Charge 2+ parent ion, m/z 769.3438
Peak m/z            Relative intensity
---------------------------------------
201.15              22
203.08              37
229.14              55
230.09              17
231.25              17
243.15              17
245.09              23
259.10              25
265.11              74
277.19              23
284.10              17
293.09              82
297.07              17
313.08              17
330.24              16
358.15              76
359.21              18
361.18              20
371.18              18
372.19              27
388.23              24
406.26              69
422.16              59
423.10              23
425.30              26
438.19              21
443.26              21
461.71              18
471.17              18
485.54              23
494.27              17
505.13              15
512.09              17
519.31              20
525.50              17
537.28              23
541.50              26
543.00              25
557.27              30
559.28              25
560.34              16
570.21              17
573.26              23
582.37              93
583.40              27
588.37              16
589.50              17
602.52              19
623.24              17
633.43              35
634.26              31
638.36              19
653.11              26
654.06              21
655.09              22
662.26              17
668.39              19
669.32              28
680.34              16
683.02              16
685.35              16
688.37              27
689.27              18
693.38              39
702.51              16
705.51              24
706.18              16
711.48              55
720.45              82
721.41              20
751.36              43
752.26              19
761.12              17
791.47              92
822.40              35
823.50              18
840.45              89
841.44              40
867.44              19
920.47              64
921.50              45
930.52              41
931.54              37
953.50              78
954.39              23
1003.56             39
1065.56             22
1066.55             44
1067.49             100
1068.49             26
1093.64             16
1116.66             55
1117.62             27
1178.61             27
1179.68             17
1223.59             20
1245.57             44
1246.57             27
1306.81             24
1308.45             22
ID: YEEYLEEPNSHK
Conf.: confident, 99%
Modified residues: none
Formula: C68H96N16O25
Theoretical neutral mass: 1536.6733 Da
Error: -0.1 ppm
Intensity explained: 28%
Bonds covered: 8 of 11
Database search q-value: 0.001
Observed mass: 1536.673 Da
Specificity: one end was not made by the enzyme
Fragment assignments: a2 at 265.11, y2 at 284.10, b2 at 293.09, y3 at 371.18, b3 at 422.16, b3 isotope at 423.10, a4 at 557.27, y5 at 582.37, y5 isotope at 583.40, b5-18 at 680.34, y6 at 711.48, y7 at 840.45, y7 isotope at 841.44, y8 at 953.50, y8 isotope at 954.39, y9 at 1116.66, y9 isotope at 1117.62, y10 at 1245.57, y10 isotope at 1246.57

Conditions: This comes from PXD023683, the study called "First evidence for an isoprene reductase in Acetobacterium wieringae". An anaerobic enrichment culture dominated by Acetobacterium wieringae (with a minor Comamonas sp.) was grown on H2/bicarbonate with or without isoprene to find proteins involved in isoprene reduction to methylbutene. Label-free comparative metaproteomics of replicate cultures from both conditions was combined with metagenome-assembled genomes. Conditions of this sample: organism: enrichment culture (Acetobacterium wieringae and Comamonas sp.); material: cells; medium: H2/bicarbonate minimal medium; treatment: isoprene; time: 10 days. Digestion was done with trypsin. Instrument: Orbitrap Fusion Lumos, HCD. Fragment tolerance: 0.5 m/z.